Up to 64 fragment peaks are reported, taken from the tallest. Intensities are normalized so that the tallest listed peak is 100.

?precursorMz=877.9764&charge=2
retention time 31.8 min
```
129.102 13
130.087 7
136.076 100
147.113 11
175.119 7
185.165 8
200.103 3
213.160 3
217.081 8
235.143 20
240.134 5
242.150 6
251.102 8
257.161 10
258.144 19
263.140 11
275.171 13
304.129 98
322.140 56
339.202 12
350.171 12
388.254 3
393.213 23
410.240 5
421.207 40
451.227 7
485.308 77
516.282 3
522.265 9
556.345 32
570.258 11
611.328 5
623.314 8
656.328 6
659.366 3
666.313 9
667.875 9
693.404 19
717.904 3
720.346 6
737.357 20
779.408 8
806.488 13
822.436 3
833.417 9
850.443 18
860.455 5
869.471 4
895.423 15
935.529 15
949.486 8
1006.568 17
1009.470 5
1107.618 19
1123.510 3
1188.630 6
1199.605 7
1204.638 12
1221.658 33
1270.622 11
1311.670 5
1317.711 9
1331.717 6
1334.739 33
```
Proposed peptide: ASYVLNTAELHAPLQK (0.99)
Mods: none | Error: +1.1 ppm | Bond coverage: 13 of 15 | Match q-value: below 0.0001 | From protein: serine-type D-Ala-D-Ala carboxypeptidase (dacA, A0A2T9QA76) | Species: Salmonella enterica | Measured neutral mass: 1753.938 Da | Order not fixed by the main ion series: A1-Y3
Peak annotations:
129.10  y1-H2O
130.09  y1-NH3
136.08  Imm-Y
147.11  y1
185.17  internal VL-CO
213.16  internal VL
235.14  internal YV-CO
242.15  internal LQ
251.10  internal SY
257.16  y2-H2O
258.14  y2-NH3
263.14  internal YV
275.17  y2
304.13  b3-H2O
322.14  b3
339.20  internal PLQ
350.17  internal SYV
388.25  y3
393.21  a4
410.24  internal APLQ
421.21  b4
451.23  internal AELH
485.31  y4
516.28  b5-H2O
556.35  y5
611.33  y11^2
659.37  y12-NH3^2
667.88  y12^2
693.40  y6
806.49  y7
935.53  y8
1006.57  y9
1107.62  y10
1199.61  b11
1204.64  y11-NH3
1221.66  y11
1317.71  y12-NH3
1334.74  y12

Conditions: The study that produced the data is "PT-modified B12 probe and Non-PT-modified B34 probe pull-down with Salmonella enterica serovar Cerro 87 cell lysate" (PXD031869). The sample was obtained from Salmonella enterica subsp. enterica serovar Cerro. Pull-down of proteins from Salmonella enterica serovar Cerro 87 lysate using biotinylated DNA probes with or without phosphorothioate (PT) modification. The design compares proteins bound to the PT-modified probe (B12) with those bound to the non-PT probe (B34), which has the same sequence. Sample conditions: strain: Cerro 87; material: cell lysate pull-down; medium: LB; treatment: PT-modified DNA probe B12 pull-down. Digestion enzyme: trypsin. MS used: Q Exactive.